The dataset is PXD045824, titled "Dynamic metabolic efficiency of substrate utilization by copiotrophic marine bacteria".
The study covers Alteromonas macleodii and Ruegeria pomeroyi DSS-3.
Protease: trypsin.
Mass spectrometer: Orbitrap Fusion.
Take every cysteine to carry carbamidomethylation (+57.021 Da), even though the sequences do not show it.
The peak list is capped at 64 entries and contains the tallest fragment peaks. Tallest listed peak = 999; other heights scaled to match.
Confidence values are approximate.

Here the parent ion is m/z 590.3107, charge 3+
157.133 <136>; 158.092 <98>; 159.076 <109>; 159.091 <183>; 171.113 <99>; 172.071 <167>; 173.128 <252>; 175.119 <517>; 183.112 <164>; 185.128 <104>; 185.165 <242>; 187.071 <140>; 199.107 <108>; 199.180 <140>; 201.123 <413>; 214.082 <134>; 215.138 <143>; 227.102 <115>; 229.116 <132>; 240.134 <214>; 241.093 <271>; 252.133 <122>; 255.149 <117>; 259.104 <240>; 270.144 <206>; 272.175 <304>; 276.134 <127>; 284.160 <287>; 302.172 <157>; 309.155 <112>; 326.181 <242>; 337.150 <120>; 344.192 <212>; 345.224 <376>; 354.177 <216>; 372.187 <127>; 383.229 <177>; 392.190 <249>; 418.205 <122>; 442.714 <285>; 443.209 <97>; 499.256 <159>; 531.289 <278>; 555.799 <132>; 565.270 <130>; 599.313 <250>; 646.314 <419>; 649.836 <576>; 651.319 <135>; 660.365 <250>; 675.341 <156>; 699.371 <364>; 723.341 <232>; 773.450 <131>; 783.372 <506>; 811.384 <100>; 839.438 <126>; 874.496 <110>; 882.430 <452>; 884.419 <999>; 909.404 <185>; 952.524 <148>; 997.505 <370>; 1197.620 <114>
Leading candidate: GGGSLVTSLITHDADVAR
Confidence: secure, 99%
Elemental formula: C74H125N23O27 | Monoisotopic mass: 1767.9115 Da | Precursor error: -0.7 ppm | Protein: Phenylacetic acid degradation protein PaaZ (paaZ, Q5LVG7) | Organism: Ruegeria pomeroyi
Assigned peaks:
158.092: y(1)-NH3
159.076: DA-CO internal
171.113: VA internal
172.071: b(3)
173.128: SL-CO internal
175.119: y(1)
183.112: SL-H2O internal
187.071: DA internal
201.123: SL internal
215.138: IT internal
241.093: b(4)-H2O
259.104: b(4)
284.160: TSL-H2O internal
302.172: TSL internal
344.192: a(5)
345.224: y(3)
354.177: b(5)-H2O
372.187: b(5)
392.190: y(7)++
442.714: y(8)++
499.256: y(9)++
531.289: y(5)
555.799: y(10)++
599.313: y(11)++
646.314: y(6)
649.836: y(12)++
699.371: y(13)++
783.372: y(7)
884.419: y(8)
997.505: y(9)
1197.620: y(11)